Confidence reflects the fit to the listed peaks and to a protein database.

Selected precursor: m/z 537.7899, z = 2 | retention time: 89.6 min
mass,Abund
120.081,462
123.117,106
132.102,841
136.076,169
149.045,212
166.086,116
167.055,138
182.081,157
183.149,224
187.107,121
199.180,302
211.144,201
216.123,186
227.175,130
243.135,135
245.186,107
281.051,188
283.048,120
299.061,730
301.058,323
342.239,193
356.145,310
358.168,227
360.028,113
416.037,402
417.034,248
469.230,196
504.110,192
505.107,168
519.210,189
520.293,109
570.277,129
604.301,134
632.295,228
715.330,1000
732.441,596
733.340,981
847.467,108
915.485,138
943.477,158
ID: YPEEITPLL
Probability: 99%
PTMs: none
Formula: C51H79N9O16
Theoretical neutral mass: 1073.5645 Da
Mass error: +0.7 ppm
Intensity explained: 45%
Bonds covered: 5 of 8
Source protein: Ral GTPase-activating protein subunit alpha-2 (RALGAPA2, Q2PPJ7)
Position in protein: 187-195
Measured neutral mass: 1073.565 Da
Assigned peaks: {"b(6)-H2O": 715.330, "b(6)": 733.340, "y(1)": 132.102, "internal-PEE": 356.145, "b(5)": 632.295, "internal-PEEI": 469.230, "y(3)": 342.239, "b(4)": 519.210, "immonium Y": 136.076, "b(8)": 943.477, "a(8)": 915.485, "a(5)": 604.301, "y(2)-H2O": 227.175, "internal-PEEIT": 570.277, "y(2)": 245.186}

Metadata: The analysed material came from Homo sapiens. The sample: extract: HLA-I bound peptides (immunoprecipitation). Protease: none. Run on Orbitrap Fusion Lumos, fragmented with HCD.